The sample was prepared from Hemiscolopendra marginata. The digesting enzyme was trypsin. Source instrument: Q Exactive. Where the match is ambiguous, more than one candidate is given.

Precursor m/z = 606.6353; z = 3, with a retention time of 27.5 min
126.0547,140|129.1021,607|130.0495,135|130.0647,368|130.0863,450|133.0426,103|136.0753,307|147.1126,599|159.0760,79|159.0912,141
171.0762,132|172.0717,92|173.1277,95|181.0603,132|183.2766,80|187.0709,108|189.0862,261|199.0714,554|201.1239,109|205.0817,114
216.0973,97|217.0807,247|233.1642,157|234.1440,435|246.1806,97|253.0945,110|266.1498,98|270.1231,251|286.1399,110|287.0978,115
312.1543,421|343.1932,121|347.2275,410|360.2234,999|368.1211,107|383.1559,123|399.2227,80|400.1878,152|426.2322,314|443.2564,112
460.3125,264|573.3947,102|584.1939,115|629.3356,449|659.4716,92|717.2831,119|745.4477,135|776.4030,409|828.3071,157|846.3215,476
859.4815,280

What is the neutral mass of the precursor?
Subtract 1.00728 from the m/z and multiply the result by 3: 1816.884 Da.

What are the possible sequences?
1) YVHDDSEINGDIIISK (confidence 0.99)

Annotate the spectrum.
129.1021 y1-H2O, 130.0863 y1-NH3, 136.0753 immonium Y, 147.1126 y1, 234.1440 y2, 286.1399 int(GDI), 287.0978 int(NGD), 347.2275 y3, 368.1211 int(HDD), 399.2227 int(GDII), 460.3125 y4, 573.3947 y5, 717.2831 b6, 745.4477 y7, 828.3071 b7-H2O, 846.3215 b7, 859.4815 y8